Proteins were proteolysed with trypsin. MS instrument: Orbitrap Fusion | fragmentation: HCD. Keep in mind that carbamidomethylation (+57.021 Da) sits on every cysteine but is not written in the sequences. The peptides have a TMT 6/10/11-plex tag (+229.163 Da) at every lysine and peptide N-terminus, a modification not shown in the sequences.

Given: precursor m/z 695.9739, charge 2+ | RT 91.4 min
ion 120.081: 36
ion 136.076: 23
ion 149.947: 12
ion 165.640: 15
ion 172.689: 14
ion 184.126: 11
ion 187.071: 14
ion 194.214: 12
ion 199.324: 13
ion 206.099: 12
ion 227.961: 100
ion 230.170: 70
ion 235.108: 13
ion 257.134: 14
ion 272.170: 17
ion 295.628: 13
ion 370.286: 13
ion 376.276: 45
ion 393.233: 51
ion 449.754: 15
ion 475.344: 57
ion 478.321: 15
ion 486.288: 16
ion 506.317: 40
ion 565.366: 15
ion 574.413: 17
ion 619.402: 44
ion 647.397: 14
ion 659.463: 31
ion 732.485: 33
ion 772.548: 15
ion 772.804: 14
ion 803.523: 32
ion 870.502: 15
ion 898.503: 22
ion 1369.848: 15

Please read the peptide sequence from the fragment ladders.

A precursor at m/z 695.9739 with charge 2+ means a neutral mass of 1389.933 Da.

From the C-terminus, the y series, with water plus one proton (19.018) as its origin:
y1 376.276: +357.258 = K(+229.16)
y2 475.344: +99.068 = V
y4 659.463: +184.119 = perhaps A + L/I (order unknown)
y5 772.548: +113.085 = L/I
From the last y ion to the whole peptide (MH+): 618.39 = a gap of unknown composition

For the b series, read from the N-terminus and start from a proton (1.007):
b1 393.233: +392.226 = Y with the terminal +229.16
b2 506.317: +113.084 = L/I
b3 619.402: +113.085 = L/I
b4 732.485: +113.083 = L/I
b5 803.523: +71.038 = A
Between the last b ion and the whole peptide (MH+ - H2O): 569.41 = a gap of unknown composition

b 803.523 plus y 475.344 differs from the neutral mass plus two protons by 113.08 = L/I

YLILAIVK matches; calculated mass 1389.937 Da. Caveat: nothing in these steps tells L from I.

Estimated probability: 0.99
Assignments: 230.170 is tag ion, 475.344 is y2, 393.233 is b1, 376.276 is y1, 619.402 is b3, 506.317 is b2, 732.485 is b4, 803.523 is b5, 659.463 is y4, 136.076 is Imm-Y, 478.321 is a2, 772.548 is y5